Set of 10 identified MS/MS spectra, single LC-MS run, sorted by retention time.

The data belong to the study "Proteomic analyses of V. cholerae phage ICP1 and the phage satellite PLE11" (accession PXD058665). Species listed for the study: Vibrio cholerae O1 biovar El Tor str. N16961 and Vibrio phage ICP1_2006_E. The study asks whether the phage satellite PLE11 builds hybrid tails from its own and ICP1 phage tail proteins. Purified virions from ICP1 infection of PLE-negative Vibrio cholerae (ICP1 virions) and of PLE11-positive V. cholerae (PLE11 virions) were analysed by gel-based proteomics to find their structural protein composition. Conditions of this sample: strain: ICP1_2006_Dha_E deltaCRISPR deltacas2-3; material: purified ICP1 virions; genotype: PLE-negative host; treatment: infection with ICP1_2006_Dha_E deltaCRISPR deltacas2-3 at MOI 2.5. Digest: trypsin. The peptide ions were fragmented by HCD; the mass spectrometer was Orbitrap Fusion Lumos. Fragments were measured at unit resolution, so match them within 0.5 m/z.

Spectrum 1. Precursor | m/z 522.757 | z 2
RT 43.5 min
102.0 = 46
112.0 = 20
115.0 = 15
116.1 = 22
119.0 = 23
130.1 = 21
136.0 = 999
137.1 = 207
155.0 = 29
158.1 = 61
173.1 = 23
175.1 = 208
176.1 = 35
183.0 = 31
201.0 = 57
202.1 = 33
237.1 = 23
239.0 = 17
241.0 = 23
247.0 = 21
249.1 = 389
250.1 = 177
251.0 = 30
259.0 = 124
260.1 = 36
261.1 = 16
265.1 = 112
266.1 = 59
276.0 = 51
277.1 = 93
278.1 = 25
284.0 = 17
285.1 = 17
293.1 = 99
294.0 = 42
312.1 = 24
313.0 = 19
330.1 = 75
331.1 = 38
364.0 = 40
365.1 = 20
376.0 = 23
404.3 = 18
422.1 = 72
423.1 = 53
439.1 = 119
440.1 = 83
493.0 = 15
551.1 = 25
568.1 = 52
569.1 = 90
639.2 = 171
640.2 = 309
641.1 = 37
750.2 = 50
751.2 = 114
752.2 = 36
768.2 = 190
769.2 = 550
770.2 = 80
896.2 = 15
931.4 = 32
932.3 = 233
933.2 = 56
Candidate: LYEAEYTR (99%)
Annotation: y1 175.1, y2 276.0, y3 439.1, y4 568.1, y5 639.2, y6 768.2, y7 931.4, b2 277.1, b6 769.2, y1-NH3 158.1, y3-NH3 422.1, y4-NH3 551.1, y6-H2O 750.2, a2 249.1, b2-H2O or y2-NH3 259.0, b6-H2O or y6-NH3 751.2, imm Y 136.0, b6 13C 770.2

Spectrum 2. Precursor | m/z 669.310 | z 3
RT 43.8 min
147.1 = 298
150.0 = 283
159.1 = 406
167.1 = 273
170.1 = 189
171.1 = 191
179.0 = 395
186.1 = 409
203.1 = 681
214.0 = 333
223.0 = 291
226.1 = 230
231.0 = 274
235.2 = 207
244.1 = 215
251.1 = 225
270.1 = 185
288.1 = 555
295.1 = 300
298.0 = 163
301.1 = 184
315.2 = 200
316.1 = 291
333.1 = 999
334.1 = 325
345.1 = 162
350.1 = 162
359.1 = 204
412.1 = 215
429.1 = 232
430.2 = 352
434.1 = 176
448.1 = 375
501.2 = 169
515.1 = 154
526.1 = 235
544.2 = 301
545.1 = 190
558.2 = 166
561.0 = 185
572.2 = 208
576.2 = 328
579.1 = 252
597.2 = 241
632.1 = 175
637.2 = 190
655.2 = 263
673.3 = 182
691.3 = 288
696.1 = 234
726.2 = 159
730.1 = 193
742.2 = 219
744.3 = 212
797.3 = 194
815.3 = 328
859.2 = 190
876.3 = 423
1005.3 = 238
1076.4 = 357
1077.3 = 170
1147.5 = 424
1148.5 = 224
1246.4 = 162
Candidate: M[Oxidation]M[Oxidation]GGTSYVAAEGKDKDWK (99%)
Annotation: y1 147.1, y2 333.1, y2 2+ 167.1, y3 448.1, y4 576.2, y5 691.3, y7 876.3, y8 1005.3, y9 1076.4, y10 1147.5, b2 295.1, b6 597.2, b8 859.2, b10 2+ 501.2, y2-H2O 315.2, y2-NH3 316.1, y4-H2O 558.2, y5-H2O 673.3, b6-H2O 579.1, b7-H2O 742.2, y3-H2O or b8 2+ 430.2, imm W 159.1, y9 13C 1077.3, y10 13C 1148.5

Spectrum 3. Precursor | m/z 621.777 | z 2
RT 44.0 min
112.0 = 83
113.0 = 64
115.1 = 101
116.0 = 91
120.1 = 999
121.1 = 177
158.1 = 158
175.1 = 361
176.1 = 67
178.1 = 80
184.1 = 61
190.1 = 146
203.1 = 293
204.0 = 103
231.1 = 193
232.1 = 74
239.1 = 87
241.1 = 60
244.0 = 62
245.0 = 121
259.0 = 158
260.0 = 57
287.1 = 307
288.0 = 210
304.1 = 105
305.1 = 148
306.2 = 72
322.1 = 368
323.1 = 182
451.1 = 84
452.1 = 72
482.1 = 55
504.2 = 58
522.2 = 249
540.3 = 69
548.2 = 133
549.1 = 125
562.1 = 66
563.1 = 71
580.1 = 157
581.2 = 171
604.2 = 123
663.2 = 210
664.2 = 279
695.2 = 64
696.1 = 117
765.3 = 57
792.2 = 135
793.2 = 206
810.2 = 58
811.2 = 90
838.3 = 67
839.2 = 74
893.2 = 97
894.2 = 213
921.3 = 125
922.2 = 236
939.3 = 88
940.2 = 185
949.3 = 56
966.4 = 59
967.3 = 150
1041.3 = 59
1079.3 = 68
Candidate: FREDDEEFR (99%)
Annotation: y1 175.1, y2 322.1, y3 451.1, y4 580.1, y5 695.2, y6 810.2, y7 939.3, b2 304.1, b4 548.2, b5 663.2, b6 792.2, b7 921.3, y2-NH3 305.1, y4-H2O 562.1, y4-NH3 563.1, y6-NH3 793.2, y7-NH3 922.2, b2-NH3 287.1

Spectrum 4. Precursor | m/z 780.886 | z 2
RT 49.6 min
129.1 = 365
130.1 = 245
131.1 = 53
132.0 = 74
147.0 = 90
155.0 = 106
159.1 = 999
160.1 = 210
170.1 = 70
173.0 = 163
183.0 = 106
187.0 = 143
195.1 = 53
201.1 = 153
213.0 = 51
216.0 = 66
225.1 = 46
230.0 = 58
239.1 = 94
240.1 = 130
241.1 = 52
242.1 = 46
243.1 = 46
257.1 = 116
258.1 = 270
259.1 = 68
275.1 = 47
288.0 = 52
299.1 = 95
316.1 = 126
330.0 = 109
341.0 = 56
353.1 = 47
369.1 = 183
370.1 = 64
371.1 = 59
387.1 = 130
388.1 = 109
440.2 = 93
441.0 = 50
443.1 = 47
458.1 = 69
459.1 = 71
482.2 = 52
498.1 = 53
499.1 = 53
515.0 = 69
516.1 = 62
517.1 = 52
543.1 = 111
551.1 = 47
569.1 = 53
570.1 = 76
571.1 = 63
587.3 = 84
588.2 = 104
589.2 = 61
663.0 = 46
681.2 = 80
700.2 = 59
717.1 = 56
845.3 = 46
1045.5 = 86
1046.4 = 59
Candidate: EAWEAEKEAELQK (99%)
Annotation: y1 147.0, y2 275.1, y3 388.1, y5 588.2, y9 1045.5, b2 201.1, b3 387.1, b5 587.3, y1-H2O 129.1, y2-H2O 257.1, y2-NH3 258.1, b2-H2O 183.0, b3-H2O 369.1, b4-H2O 498.1, b5-H2O 569.1, a2 173.0, imm W 159.1, b3-H2O 13C 370.1, y9 13C 1046.4

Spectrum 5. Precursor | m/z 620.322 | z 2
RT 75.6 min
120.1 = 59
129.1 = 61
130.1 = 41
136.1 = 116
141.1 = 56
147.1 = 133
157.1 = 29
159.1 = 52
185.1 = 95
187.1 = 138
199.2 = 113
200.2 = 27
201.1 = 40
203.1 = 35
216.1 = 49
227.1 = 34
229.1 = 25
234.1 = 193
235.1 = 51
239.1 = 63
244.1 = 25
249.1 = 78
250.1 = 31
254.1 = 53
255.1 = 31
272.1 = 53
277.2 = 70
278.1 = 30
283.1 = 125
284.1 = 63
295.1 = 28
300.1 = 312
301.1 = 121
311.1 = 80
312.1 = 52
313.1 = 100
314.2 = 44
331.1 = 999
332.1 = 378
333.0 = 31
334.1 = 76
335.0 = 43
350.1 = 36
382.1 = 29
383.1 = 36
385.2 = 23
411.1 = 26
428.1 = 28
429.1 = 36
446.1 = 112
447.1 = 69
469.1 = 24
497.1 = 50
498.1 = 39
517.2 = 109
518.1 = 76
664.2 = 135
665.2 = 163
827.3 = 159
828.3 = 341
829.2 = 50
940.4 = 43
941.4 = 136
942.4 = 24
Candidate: ADIIYFADPSK (99%)
Annotation: y1 147.1, y2 234.1, y3 331.1, y4 446.1, y5 517.2, y6 664.2, y7 827.3, y8 940.4, b2 187.1, b3 300.1, y1-H2O 129.1, y2-H2O 216.1, y3-H2O 313.1, y4-H2O 428.1, y4-NH3 429.1, b3-NH3 283.1, a2 159.1, a3 272.1, a4 385.2, imm F 120.1, imm Y 136.1

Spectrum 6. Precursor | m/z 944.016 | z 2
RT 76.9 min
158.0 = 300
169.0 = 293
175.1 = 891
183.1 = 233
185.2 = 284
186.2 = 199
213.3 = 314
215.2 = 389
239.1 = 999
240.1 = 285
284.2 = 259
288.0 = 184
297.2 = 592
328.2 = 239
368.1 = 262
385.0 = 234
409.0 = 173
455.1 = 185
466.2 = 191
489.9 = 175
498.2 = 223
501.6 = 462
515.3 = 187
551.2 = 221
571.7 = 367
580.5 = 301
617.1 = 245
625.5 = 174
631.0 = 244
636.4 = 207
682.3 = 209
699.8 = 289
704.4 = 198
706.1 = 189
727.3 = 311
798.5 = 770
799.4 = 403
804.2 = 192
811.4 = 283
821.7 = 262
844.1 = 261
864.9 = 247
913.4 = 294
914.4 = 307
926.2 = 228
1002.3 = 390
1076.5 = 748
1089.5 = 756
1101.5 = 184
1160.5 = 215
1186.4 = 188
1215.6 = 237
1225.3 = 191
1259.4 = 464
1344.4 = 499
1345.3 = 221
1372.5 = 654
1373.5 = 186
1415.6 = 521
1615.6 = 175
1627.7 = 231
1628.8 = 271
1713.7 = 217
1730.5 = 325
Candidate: SAPAQAERYDAVLVAIGR (99%)
Annotation: y1 175.1, y5 515.3, y7 727.3, y8 798.5, y9 913.4, y10 1076.5, y11 2+ 617.1, y16 2+ 864.9, b5 455.1, b8 811.4, b10 1089.5, b11 1160.5, b12 1259.4, b13 1372.5, y1-NH3 158.0, y3-NH3 328.2, y11-NH3 1215.6, a16 1627.7, a6 or y5-NH3 498.2, y8 13C 799.4, b13 13C 1373.5

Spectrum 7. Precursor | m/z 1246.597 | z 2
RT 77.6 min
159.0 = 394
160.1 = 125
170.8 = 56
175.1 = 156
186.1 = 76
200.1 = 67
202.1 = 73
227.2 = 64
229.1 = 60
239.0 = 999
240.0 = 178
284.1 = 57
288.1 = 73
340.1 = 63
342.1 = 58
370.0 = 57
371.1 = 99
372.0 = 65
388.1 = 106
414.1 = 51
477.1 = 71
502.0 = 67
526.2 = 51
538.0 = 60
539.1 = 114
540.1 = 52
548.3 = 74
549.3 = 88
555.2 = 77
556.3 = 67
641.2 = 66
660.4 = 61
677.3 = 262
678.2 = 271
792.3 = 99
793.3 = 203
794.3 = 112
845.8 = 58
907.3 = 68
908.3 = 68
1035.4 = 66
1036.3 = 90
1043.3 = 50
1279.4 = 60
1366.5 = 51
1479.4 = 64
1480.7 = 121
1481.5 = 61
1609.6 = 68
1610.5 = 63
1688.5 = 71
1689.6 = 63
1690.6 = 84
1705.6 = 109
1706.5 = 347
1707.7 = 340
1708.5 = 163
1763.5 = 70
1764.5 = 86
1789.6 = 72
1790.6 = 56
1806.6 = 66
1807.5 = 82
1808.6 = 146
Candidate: ANWSNITPENSNEKDDEFIIR (99%)
Annotation: y1 175.1, y2 288.1, y4 548.3, y5 677.3, y6 792.3, y7 907.3, y8 1035.4, y14 1705.6, y15 1806.6, b2 186.1, b14 2+ 793.3, b16 2+ 908.3, y5-NH3 660.4, b5-H2O 555.2, imm W 159.0, y15 13C 1807.5

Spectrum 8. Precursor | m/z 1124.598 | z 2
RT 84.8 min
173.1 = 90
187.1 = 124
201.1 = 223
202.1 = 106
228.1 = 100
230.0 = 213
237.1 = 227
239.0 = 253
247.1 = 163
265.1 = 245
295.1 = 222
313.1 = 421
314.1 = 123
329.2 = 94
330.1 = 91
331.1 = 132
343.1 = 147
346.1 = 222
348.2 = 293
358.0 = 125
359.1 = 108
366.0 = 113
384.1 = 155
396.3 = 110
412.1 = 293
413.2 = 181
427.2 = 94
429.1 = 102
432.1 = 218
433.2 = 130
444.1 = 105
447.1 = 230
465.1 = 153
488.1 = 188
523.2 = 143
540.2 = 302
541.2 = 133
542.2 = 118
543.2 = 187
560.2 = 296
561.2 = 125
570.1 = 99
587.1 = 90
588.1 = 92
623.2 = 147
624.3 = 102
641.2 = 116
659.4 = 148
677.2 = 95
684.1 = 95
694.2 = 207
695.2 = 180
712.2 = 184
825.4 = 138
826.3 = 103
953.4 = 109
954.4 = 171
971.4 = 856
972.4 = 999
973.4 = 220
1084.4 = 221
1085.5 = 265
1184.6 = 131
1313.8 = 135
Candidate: VTYTLNDEEVIPSQVQTAIK (90%)
Annotation: y3 331.1, y4 432.1, y6 659.4, y9 971.4, y10 1084.4, b2 201.1, b4 465.1, y3-H2O 313.1, y5-NH3 543.2, b3-H2O 346.1, b4-H2O 447.1, a2 173.1, y5 or b5-H2O 560.2

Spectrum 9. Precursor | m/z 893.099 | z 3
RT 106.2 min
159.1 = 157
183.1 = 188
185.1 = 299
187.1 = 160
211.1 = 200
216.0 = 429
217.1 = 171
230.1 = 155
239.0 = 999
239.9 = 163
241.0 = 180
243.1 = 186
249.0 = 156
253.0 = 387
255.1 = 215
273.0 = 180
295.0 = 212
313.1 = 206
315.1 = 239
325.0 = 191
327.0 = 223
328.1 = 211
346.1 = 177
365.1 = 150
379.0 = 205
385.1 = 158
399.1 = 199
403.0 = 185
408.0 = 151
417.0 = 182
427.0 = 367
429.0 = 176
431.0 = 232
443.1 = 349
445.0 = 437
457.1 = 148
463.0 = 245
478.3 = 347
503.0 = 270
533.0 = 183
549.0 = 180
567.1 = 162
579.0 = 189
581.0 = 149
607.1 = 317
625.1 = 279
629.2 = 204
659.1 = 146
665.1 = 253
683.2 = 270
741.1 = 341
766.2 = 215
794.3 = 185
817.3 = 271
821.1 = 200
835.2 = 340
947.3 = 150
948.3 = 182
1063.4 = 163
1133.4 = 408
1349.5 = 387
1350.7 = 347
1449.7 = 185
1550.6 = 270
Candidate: NTGATLYYDETVSEADIIKDMATR (90%)
Annotation: y4 478.3, y8 947.3, y10 1133.4, y10 2+ 567.1, y12 1349.5, b2 216.0, b3 273.0, b5 445.0, b12 2+ 665.1, y7-NH3 817.3, b3-H2O 255.1, b4-NH3 327.0, b5-H2O 427.0, y12 13C 1350.7

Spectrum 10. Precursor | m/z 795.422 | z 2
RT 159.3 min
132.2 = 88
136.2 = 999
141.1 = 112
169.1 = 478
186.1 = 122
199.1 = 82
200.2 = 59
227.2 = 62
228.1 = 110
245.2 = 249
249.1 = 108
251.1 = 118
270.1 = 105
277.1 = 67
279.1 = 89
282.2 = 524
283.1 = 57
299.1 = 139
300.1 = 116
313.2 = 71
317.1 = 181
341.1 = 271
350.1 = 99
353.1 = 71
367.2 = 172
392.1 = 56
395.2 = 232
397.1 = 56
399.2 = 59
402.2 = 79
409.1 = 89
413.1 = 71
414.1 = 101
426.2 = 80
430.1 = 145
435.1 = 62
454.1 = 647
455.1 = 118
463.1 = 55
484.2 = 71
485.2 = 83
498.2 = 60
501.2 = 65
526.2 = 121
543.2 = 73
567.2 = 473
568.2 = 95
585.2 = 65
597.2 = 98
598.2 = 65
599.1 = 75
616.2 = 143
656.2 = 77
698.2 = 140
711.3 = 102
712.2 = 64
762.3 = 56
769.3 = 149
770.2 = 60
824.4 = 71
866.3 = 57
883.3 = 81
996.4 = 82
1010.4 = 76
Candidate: GDPALIMANLADYLI (99%)
Annotation: y1 132.2, y2 245.2, b3 270.1, b4 341.1, b5 454.1, b6 567.2, b7 698.2, b8 769.3, b9 883.3, b10 996.4, y2-H2O 227.2, y2-NH3 228.1, b9-NH3 866.3, a4 313.2, a5 426.2, imm Y 136.2, b5 13C 455.1, b6 13C 568.2, b8 13C 770.2